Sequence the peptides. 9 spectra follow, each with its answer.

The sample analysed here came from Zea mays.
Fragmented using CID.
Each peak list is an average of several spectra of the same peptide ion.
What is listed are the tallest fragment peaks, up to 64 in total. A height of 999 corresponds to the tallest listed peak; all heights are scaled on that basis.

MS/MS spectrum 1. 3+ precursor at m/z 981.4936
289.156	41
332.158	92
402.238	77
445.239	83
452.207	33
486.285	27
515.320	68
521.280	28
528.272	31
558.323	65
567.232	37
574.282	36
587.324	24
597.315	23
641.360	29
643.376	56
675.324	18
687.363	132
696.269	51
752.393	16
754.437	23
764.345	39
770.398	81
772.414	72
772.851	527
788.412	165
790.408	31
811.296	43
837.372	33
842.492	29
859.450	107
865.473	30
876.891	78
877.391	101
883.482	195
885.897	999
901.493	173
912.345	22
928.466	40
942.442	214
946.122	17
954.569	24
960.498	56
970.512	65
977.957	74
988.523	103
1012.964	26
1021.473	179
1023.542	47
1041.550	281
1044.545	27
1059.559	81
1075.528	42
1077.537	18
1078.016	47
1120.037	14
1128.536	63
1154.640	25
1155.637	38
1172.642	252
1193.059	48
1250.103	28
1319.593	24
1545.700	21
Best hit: SMIILETLSAIPEPQDEDTSEQLLNR - 0.99
Modifications: none | Theoretical neutral mass: 2941.4590 Da | Bonds covered: 20 of 25
Peaks accounted for: y2 = 289.16, b3 = 332.16, y3 = 402.24, b4 = 445.24, internal PEPQ = 452.21, y4 = 515.32, b5 = 558.32, internal PEPQD = 567.23, y5 = 643.38, b6 = 687.36, internal PEPQDE = 696.27, y13-NH3²⁺ = 764.35, b7-H2O = 770.40, y6 = 772.41, y13²⁺ = 772.85, b7 = 788.41, y14²⁺ = 837.37, y7 = 859.45, y15-H2O²⁺ = 876.89, y15-NH3²⁺ = 877.39, b8-H2O = 883.48, y15²⁺ = 885.90, b8 = 901.49, y16²⁺ = 942.44, y8 = 960.50, b9-H2O = 970.51, y17²⁺ = 977.96, b9 = 988.52, y18-NH3²⁺ = 1012.96, y18²⁺ = 1021.47, b10-H2O = 1041.55, b10 = 1059.56, y9 = 1075.53, y19²⁺ = 1078.02, y20-NH3²⁺ = 1120.04, y20²⁺ = 1128.54, b11-H2O = 1154.64, b11 = 1172.64, y21²⁺ = 1193.06, y11 = 1319.59

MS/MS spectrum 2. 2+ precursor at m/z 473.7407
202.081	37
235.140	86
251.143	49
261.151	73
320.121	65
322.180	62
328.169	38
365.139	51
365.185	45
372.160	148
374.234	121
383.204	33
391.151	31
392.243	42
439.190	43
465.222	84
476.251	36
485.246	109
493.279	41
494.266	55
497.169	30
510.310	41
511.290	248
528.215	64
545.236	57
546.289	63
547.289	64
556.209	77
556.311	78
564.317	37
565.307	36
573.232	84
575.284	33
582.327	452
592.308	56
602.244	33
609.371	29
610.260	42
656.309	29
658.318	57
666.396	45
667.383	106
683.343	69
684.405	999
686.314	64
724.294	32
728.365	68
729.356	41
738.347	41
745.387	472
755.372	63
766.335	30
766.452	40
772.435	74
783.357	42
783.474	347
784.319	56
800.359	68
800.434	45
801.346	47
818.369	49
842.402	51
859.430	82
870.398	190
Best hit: SNYAHLNK - 0.99
Modifications: none | Theoretical neutral mass: 945.4668 Da | Bonds covered: 7 of 7
Peaks accounted for: b2 = 202.08, y2 = 261.15, internal AHL = 322.18, b3 = 365.14, internal HLN = 365.19, internal YAH = 372.16, y3 = 374.23, precursor-NH3²⁺ = 465.22, internal YAHL = 485.25, y4-H2O = 493.28, y4-NH3 = 494.27, y4 = 511.29, a5 = 545.24, b5-NH3 = 556.21, b5 = 573.23, y5 = 582.33, a6 = 658.32, b6 = 686.31, y6-NH3 = 728.37, y6-NH3 iso1 = 729.36, y6 = 745.39, b7 = 800.36, y7-NH3 = 842.40, y7 = 859.43

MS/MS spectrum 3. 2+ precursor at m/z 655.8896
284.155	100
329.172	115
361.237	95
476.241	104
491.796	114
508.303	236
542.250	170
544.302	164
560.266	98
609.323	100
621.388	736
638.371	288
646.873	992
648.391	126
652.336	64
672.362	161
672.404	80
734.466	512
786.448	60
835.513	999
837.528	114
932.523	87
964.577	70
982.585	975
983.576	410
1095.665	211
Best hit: QSIFTLIFTLK - 0.99
Modifications: none | Theoretical neutral mass: 1309.7646 Da | Bonds covered: 7 of 10
Peaks accounted for: b3 = 329.17, y3 = 361.24, b4 = 476.24, y8²⁺ = 491.80, y4 = 508.30, b5-NH3 = 560.27, y5 = 621.39, precursor-H2O²⁺ = 646.87, b6-H2O = 672.36, y6 = 734.47, y7 = 835.51, b8-H2O = 932.52, y8-H2O = 964.58, y8 = 982.59, y8 iso1 = 983.58, y9 = 1095.67

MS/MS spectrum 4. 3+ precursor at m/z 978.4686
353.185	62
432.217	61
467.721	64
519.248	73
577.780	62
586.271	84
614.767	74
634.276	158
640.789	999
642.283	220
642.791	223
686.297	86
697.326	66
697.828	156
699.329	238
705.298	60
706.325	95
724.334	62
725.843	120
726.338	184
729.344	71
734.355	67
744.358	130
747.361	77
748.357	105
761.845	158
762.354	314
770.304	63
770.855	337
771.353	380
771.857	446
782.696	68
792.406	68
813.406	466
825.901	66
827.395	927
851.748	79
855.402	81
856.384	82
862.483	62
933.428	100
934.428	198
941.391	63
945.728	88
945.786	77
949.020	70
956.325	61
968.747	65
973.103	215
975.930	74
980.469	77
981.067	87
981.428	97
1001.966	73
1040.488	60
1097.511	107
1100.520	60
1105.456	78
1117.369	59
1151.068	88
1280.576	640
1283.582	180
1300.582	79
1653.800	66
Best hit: SSNTSHLQEIGELSGIPSYWIDSEQR - 0.90
Modifications: none | Theoretical neutral mass: 2932.3839 Da | Bonds covered: 12 of 25
Peaks accounted for: y3 = 432.22, y4 = 519.25, b11²⁺ = 577.78, y5 = 634.28, y10²⁺ = 640.79, b12²⁺ = 642.28, b12²⁺ iso1 = 642.79, y11²⁺ = 697.33, y12²⁺ = 725.84, y12²⁺ iso1 = 726.34, y6-H2O = 729.34, y6 = 747.36, b15-H2O²⁺ = 761.85, b15-NH3²⁺ = 762.35, b15²⁺ = 770.86, b15²⁺ iso1 = 771.35, b15²⁺ iso2 = 771.86, y14²⁺ = 825.90, b16²⁺ = 827.40, b8 = 855.40, y7 = 933.43, b10 = 1097.51, y10 = 1280.58, b12 = 1283.58, b16 = 1653.80

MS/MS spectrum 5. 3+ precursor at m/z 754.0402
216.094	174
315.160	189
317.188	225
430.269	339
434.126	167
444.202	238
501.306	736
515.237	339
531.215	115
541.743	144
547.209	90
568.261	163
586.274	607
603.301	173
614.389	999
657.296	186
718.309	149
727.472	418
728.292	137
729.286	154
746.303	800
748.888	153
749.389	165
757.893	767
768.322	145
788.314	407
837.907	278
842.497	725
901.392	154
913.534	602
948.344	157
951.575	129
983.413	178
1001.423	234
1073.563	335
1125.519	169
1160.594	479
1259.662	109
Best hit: SQVEAAC[Carbamidomethyl]PGTVSC[Carbamidomethyl]ADILALAAR - 0.99
Modifications: carbamidomethylation on C7 and carbamidomethylation on C13 | Theoretical neutral mass: 2259.0988 Da | Bonds covered: 16 of 21
Peaks accounted for: b2 = 216.09, b3 = 315.16, y3 = 317.19, y4 = 430.27, internal SC[Carbamidomethyl]AD = 434.13, b4 = 444.20, y5 = 501.31, b5 = 515.24, b6-H2O = 568.26, b6 = 586.27, y6 = 614.39, a7 = 718.31, y7 = 727.47, b7-H2O = 728.29, b7 = 746.30, y15-H2O²⁺ = 748.89, y15-H2O²⁺ iso1 = 749.39, y15²⁺ = 757.89, y16²⁺ = 837.91, y8 = 842.50, y9 = 913.53, b10-H2O = 983.41, b10 = 1001.42, y10 = 1073.56, y11 = 1160.59, y12 = 1259.66

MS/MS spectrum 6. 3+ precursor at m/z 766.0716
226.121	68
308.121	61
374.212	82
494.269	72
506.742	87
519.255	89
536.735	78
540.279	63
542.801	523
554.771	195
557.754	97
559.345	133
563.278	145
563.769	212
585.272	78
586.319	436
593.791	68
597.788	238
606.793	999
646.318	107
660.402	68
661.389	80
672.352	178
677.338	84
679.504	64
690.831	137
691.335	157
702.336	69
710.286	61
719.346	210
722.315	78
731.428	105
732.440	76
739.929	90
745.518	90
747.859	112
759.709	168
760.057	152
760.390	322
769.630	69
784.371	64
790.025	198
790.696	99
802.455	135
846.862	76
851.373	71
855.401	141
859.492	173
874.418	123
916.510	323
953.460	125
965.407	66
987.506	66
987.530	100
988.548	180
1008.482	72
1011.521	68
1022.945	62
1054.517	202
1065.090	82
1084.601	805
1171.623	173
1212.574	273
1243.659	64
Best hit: RKPDDNGAVTASPAGGAATLGLTR - 0.90
Modifications: none | Theoretical neutral mass: 2295.1931 Da | Bonds covered: 11 of 23
Peaks accounted for: y11²⁺ = 494.27, b10-NH3²⁺ = 519.26, y12²⁺ = 542.80, b11-NH3²⁺ = 554.77, y5 = 559.35, b11²⁺ = 563.28, y13²⁺ = 586.32, b12-H2O²⁺ = 597.79, b12²⁺ = 606.79, b13-H2O²⁺ = 646.32, y6 = 660.40, y15²⁺ = 672.35, b14²⁺ = 690.83, b14²⁺ iso1 = 691.34, b15²⁺ = 719.35, y7 = 731.43, y7 iso1 = 732.44, b16²⁺ = 747.86, precursor-H2O³⁺ = 760.06, precursor-NH3³⁺ = 760.39, y8 = 802.46, y9 = 859.49, y10 = 916.51, b9 = 953.46, y11 = 987.53, b10 = 1054.52, y12 = 1084.60, y13 = 1171.62, b12 = 1212.57

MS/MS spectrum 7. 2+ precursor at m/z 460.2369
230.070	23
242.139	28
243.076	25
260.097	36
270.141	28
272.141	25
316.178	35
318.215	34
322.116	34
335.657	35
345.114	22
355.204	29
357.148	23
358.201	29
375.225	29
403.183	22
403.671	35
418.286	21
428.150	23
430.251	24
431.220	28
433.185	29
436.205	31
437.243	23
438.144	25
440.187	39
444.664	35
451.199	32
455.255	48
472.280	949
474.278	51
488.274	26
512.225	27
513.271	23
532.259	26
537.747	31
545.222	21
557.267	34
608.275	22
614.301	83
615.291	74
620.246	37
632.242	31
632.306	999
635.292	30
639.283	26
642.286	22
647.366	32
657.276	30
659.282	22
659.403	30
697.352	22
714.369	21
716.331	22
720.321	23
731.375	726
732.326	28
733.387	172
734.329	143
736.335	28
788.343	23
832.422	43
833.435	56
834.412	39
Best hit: STVC[Carbamidomethyl]PSLR - 0.99
Modifications: carbamidomethylation on C4 | Theoretical neutral mass: 918.4593 Da | Bonds covered: 5 of 7
Peaks accounted for: internal VC[Carbamidomethyl] = 260.10, b3-H2O = 270.14, internal C[Carbamidomethyl]PS = 345.11, internal VC[Carbamidomethyl]P = 357.15, y3-NH3 = 358.20, y3 = 375.23, y4-NH3 = 455.26, y4 = 472.28, b5 = 545.22, y5-H2O = 614.30, y5-NH3 = 615.29, y5 = 632.31, y6 = 731.38, y7 = 832.42

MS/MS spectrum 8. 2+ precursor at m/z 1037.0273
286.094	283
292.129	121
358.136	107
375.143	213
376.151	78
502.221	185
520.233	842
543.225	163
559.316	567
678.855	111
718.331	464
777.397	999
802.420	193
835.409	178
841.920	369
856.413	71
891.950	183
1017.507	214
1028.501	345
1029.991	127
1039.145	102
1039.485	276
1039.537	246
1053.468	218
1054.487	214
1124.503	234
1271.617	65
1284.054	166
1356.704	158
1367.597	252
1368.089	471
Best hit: SGFVEPTPIQSQGWPMALK - 0.90
Modifications: none | Theoretical neutral mass: 2072.0401 Da | Bonds covered: 7 of 18
Peaks accounted for: b3 = 292.13, b5-H2O = 502.22, b5 = 520.23, y5 = 559.32, b7 = 718.33, y14²⁺ = 777.40, y7 = 802.42, y15²⁺ = 841.92, y9 = 1017.51, precursor-NH3²⁺ = 1028.50, b10-NH3 = 1039.49, b12 = 1271.62

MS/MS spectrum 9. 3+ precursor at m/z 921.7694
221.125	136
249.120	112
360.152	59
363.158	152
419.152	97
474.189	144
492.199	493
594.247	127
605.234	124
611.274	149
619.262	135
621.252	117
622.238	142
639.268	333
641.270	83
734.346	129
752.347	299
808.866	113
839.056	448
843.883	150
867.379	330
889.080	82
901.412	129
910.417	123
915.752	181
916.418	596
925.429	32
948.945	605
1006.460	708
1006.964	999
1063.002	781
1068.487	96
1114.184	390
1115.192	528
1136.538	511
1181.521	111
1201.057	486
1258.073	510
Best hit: TFNEFLDPLAYTHFTTEGEVEFR - 0.90
Modifications: none | Theoretical neutral mass: 2762.2864 Da | Bonds covered: 7 of 22
Peaks accounted for: a2 = 221.13, b2 = 249.12, b3 = 363.16, b4-H2O = 474.19, b4 = 492.20, a5 = 611.27, b5-H2O = 621.25, b5-NH3 = 622.24, b5 = 639.27, b6-H2O = 734.35, b6 = 752.35, y21³⁺ = 839.06, y14²⁺ = 843.88, b7 = 867.38, precursor-H2O³⁺ = 915.75, y16²⁺ = 948.95, y17²⁺ = 1006.46, y17²⁺ iso1 = 1006.96, y18²⁺ = 1063.00, y19²⁺ = 1136.54, y20²⁺ = 1201.06, y21²⁺ = 1258.07